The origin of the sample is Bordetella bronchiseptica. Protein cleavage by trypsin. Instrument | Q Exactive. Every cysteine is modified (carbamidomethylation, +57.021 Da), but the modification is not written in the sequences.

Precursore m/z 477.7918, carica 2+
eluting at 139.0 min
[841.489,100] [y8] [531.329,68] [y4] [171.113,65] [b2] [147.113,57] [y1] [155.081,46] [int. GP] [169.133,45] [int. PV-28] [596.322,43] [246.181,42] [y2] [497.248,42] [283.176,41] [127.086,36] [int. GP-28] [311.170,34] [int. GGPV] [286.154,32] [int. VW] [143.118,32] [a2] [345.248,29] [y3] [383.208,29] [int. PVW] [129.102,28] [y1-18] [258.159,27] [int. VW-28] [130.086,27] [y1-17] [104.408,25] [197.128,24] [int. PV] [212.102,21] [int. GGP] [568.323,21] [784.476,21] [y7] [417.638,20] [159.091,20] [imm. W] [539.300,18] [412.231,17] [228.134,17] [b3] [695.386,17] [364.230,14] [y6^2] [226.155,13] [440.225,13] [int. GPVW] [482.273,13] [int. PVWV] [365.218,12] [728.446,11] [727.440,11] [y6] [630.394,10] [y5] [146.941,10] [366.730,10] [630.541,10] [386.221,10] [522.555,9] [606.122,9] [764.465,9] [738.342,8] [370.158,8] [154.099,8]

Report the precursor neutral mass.
A neutral mass of 953.569 Da follows from (m/z − 1.00728) × 2.

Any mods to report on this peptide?
None.

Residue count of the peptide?
9 residues in total.

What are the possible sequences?
LGGPVWVVK (prob. 0.99)

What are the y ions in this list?
y1, y2, y3, y4, y5, y6, y7 and y8.